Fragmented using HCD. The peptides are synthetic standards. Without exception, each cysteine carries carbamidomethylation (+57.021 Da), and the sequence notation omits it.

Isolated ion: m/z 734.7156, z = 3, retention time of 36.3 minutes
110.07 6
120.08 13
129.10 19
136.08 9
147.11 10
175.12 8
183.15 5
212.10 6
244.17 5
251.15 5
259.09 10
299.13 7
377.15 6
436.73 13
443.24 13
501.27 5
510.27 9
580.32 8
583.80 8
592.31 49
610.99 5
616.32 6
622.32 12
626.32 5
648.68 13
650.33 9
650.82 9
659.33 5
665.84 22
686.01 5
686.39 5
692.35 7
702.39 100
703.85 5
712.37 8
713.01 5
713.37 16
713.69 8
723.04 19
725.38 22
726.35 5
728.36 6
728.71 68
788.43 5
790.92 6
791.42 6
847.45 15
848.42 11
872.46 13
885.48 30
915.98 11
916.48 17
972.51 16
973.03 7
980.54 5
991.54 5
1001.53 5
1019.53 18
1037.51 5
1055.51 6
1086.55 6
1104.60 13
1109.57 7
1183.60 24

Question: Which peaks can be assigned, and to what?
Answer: 147.11 y1, 788.43 y6, 885.48 y7, 443.24 y7^2, 972.51 y8, 1086.55 y9, 1183.60 y10, 592.31 y10^2, 665.84 y11^2, 790.92 y13^2, 847.45 y14^2, 915.98 y15^2, 610.99 y15^3, 648.68 y16^3, 259.09 b2, 622.32 b5, 872.46 b7, 436.73 b7^2, 1019.53 b8, 510.27 b8^2, 659.33 b11^2, 129.10 y1-H2O, 583.80 y10-NH3^2, 501.27 b8-H2O^2, 650.33 b11-H2O^2, 650.82 b11-NH3^2, 991.54 a8, 728.71 parent-H2O^3, 212.10 internal PN, 251.15 internal LH, 299.13 internal PNS, 110.07 imm(H), 120.08 imm(F), 791.42 y13^2 13C, 916.48 y15^2 13C

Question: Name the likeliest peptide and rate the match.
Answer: EELHLLHFPNSPEENLRK
Confidence: 99%
Alternatives: none found